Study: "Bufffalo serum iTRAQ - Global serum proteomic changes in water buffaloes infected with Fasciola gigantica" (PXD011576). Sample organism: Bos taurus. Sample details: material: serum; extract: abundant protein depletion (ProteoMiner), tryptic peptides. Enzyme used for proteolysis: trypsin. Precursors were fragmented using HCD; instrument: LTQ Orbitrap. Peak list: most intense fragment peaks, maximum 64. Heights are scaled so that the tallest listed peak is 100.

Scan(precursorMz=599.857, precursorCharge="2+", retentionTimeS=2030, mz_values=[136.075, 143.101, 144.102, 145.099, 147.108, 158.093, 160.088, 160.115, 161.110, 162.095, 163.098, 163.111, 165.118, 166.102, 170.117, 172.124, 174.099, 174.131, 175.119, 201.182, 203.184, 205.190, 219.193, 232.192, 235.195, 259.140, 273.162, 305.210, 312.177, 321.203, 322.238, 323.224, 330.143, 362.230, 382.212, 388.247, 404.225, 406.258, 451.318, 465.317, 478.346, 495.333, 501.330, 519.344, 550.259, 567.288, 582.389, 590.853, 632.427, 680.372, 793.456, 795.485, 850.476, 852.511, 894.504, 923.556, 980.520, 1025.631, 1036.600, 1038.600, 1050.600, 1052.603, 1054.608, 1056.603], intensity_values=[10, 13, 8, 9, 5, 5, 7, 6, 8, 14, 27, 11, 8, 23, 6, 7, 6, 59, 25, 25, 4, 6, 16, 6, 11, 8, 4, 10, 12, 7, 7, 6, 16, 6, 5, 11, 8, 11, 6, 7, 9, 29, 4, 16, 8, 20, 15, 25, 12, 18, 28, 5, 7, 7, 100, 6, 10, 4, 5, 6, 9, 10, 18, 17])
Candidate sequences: {"[iTRAQ8plex]-TLIYGATR": 0.99}
Modified residues: an iTRAQ 8-plex tag on the N-terminus | Elemental formula: C47[13C]7H91N14[15N]O15 | Calculated mass: 1197.7024 Da | Cleavages seen: 7 of 7 | Protein's organism: Bos taurus | Neutral mass: 1197.699 Da | Residues the ladder does not order: none
Ion assignments: 136.075 -> Imm-Y | 158.093 -> y1-17 | 175.119 -> y1 | 259.140 -> y2-17 | 305.210 -> intact tag | 404.225 -> y4 | 406.258 -> b1 | 501.330 -> b2-18 | 519.344 -> b2 | 550.259 -> y5-17 | 567.288 -> y5 | 590.853 -> precursor-18^2 | 632.427 -> b3 | 680.372 -> y6 | 793.456 -> y7 | 795.485 -> b4 | 852.511 -> b5 | 923.556 -> b6